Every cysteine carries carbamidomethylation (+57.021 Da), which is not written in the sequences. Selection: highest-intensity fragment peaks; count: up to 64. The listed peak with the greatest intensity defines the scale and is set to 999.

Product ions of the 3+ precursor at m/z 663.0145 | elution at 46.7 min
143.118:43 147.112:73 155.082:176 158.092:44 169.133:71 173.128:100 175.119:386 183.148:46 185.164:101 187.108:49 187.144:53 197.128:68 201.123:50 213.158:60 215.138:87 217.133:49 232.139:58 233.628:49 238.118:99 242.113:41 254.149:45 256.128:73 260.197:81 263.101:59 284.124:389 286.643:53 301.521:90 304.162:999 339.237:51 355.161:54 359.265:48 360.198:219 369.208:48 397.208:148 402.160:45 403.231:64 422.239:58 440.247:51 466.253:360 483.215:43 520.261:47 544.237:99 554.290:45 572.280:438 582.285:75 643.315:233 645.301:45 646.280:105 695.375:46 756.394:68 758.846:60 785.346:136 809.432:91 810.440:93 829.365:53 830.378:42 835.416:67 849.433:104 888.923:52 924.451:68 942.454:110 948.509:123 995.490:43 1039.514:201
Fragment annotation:
m/z 175.119: y1
m/z 360.198: y3
m/z 238.118: y4^2+
m/z 572.280: y5
m/z 286.643: y5^2+
m/z 643.315: y6
m/z 756.394: y7
m/z 942.454: y9
m/z 1039.514: y10
m/z 520.261: y10^2+
m/z 849.433: b10
m/z 948.509: b11
m/z 158.092: y1-NH3
m/z 924.451: y9-H2O
m/z 183.148: a2
m/z 254.149: internal-PGV
m/z 284.124: internal-PGE
m/z 355.161: internal-PGEA
m/z 397.208: internal-PGEL
Peptide call: IPGVPGEAAGVPGELAPDANR
Estimated probability: 90%
Competing matches: nothing close
Modifications: none; Elemental formula: C86H139N25O29; Monoisotopic mass: 1986.0171 Da; Precursor error: +2.3 ppm; Explained intensity: 40%; Neutral mass: 1986.022 Da; Order taken from the database: I1-G10, G13-E14, A19-N20

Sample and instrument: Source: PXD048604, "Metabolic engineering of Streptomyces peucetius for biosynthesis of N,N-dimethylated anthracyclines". The sample derives from Streptomyces peucetius subsp. caesius. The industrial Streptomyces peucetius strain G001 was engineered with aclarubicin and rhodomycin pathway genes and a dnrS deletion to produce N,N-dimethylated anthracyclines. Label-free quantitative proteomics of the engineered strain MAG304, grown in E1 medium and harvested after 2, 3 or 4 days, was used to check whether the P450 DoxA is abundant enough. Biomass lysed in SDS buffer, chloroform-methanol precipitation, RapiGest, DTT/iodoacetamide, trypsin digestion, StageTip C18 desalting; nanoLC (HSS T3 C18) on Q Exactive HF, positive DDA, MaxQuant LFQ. The sample was digested using trypsin. Spectra from Q Exactive HF, fragmentation method HCD.